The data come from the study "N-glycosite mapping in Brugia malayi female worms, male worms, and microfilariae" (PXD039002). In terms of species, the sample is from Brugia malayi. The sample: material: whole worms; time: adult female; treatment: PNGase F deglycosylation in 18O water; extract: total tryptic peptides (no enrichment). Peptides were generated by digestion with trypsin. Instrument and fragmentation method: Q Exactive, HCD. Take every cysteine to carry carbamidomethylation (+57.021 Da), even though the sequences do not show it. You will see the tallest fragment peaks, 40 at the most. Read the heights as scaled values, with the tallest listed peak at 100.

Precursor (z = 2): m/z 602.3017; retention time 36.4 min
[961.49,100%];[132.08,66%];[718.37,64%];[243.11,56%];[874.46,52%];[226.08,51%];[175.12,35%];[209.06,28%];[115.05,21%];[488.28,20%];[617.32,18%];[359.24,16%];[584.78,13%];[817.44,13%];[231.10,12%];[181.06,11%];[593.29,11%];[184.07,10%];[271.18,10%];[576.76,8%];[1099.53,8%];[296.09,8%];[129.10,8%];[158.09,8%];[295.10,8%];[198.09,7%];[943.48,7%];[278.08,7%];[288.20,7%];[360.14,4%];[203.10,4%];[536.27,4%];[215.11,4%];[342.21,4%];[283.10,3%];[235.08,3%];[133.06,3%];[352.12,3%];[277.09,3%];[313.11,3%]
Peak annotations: y1 +R at 175.12 | y2 +L at 288.20 | y3 +A at 359.24 | y4 +E at 488.28 | y5 +E at 617.32 | y6 +T at 718.37 | y7 +V at 817.44 | y8 +G at 874.46 | y9 +S at 961.49 | b2 +NQ at 243.11 | y1-NH3 at 158.09 | y2-NH3 at 271.18 | y3-NH3 at 342.21 | y9-H2O at 943.48 | y10-H2O²⁺ at 536.27 | b2-NH3 at 226.08 | b3-NH3 at 313.11 | a2 at 215.11 | precursor-H2O²⁺ at 593.29 | internal TE-CO at 203.10 | internal TE at 231.10 | internal TEE at 360.14
Best hit: NQSGVTEEALR, 99%
Modifications: none
Elemental formula: C48H82N16O20
Mass error: -0.2 ppm
Bond coverage: 9 of 10
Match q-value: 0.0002
Protein match: BMA-SPC-1 (Bma-spc-1, A0A0H5S2L4)
Residues: 2267-2277
Precursor neutral mass: 1202.589 Da